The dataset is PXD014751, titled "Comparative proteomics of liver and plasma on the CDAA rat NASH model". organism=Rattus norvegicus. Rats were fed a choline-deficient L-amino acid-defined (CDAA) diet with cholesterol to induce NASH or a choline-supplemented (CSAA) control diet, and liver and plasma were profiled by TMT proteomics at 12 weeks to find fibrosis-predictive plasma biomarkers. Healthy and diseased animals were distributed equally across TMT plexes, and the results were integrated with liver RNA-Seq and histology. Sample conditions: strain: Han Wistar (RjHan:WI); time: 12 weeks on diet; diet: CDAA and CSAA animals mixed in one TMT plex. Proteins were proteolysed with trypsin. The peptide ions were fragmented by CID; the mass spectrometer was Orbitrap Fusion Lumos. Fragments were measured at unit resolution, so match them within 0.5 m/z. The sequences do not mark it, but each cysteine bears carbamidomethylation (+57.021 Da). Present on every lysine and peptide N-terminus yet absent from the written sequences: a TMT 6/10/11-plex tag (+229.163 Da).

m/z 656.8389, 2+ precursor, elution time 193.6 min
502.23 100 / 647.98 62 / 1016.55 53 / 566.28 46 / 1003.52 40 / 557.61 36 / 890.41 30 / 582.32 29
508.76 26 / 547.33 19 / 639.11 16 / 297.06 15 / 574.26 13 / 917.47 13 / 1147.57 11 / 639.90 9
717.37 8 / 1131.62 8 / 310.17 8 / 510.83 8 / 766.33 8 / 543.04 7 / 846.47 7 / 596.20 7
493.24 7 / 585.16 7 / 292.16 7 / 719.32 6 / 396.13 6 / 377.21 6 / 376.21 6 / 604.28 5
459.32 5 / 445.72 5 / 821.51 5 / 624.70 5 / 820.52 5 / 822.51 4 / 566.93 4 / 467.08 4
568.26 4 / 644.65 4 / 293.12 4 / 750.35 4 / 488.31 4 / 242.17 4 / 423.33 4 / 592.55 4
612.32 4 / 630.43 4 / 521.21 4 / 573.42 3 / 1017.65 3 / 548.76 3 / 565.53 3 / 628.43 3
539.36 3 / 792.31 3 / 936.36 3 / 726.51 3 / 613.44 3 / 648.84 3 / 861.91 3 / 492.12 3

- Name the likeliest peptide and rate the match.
  #1 FGIGDGNLQY 0.99

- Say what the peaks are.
  292.16 -> y2-H2O | 310.17 -> y2 | 377.21 -> b1 | 423.33 -> y3 | 547.33 -> b3 | 604.28 -> b4 | 647.98 -> prec-H2O++ | 719.32 -> b5 | 766.33 -> y7 | 890.41 -> b7 | 936.36 -> y9 | 1003.52 -> b8 | 1131.62 -> b9

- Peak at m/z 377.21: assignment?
  The ion at m/z 377.21 is b1, corresponding to the first residue (F), charge 1+.

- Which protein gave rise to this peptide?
  Glycylpeptide N-tetradecanoyltransferase 1 (Nmt1, Q8K1Q0), residues 467 to 476; number of other genes with the same peptide: 1.

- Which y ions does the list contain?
  y2, y3, y7 and y9.